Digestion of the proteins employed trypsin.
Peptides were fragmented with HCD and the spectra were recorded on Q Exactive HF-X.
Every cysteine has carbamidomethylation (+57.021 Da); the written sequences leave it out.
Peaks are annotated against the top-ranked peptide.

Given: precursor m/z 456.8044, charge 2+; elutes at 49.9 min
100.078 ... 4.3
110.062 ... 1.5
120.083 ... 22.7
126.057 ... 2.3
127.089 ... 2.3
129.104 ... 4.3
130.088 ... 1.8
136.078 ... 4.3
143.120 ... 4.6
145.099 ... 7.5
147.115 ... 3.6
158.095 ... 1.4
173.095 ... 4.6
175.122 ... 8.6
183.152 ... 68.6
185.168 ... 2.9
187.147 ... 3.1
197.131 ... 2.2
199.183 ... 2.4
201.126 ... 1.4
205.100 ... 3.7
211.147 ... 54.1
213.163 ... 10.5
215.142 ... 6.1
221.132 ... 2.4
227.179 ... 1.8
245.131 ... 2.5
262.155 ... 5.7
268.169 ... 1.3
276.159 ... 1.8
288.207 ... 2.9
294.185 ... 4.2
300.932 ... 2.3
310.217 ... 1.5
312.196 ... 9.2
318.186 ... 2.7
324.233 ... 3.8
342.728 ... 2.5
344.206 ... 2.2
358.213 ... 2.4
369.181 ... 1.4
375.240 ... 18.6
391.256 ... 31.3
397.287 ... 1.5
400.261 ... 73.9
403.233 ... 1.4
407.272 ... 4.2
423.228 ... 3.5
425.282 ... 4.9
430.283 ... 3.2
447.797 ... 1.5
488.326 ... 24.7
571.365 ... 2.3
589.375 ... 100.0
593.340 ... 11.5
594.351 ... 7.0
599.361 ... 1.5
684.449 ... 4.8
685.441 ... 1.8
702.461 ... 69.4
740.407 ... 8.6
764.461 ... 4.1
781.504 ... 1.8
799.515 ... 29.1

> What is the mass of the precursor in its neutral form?
911.594 Da, the result of (m/z minus 1.00728) times 2.

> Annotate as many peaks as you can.
175.122 y1
262.155 y2
375.240 y3
488.326 y4
589.375 y5
702.461 y6
799.515 y7
400.261 y7²⁺
211.147 b2
324.233 b3
425.282 b4
158.095 y1-NH3
245.131 y2-NH3
358.213 y3-NH3
571.365 y5-H2O
684.449 y6-H2O
685.441 y6-NH3
342.728 y6-H2O²⁺
781.504 y7-H2O
391.256 y7-H2O²⁺
407.272 b4-H2O
183.152 a2
397.287 a4
447.797 prec-H2O²⁺
187.147 int(LT-CO)
197.131 int(LT-H2O)
199.183 int(II-CO)
201.126 int(IS)
215.142 int(LT)
227.179 int(II)
294.185 int(PLT-H2O)
312.196 int(PLT)

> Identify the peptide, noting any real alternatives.
  LPLTIISR | 0.99

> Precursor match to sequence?
Calculation gives m/z 456.7975, hence an error of +15.2 ppm.

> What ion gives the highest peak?
Ion y5 is the peak at m/z 589.375: the last 5 residues (TIISR), charge 1+.

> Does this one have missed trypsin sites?
The peptide contains none.

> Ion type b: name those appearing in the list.
b2, b3 and b4.